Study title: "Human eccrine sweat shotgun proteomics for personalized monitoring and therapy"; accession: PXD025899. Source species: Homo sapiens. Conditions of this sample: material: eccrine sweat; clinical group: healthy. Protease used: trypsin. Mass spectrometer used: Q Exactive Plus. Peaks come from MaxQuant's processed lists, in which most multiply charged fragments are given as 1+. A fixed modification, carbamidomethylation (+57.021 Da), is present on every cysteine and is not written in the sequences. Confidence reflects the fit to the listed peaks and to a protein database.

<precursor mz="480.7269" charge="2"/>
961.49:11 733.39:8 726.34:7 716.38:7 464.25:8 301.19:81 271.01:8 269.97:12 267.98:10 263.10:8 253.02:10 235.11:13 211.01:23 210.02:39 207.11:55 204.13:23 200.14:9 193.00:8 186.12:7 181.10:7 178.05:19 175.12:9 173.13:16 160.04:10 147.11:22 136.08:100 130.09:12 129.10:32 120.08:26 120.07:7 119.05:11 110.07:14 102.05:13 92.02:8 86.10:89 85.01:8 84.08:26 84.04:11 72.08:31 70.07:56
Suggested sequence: AYDFYPGK - secure
Mods: none
Molecular formula: C47H61N9O13
Error: +0.4 ppm
Cleavages seen: 5 of 7
Source protein: Zinc-alpha-2-glycoprotein (AZGP1, P25311)
Species: Homo sapiens
Observed mass: 959.439 Da
Peptide ends: one end was not made by the enzyme
Order not fixed by the main ion series: A1-Y2, D3-F4
Annotation: imm Y = 136.08, y3 = 301.19, imm P = 70.07, a2 = 207.11, y1-18 = 129.10, imm F = 120.08, imm K-17 = 84.08, y2 = 204.13, y1 = 147.11, b2 = 235.11, y1-17 = 130.09, y4 = 464.25, int(DF) = 263.10, y2-18 = 186.12, y6 = 726.34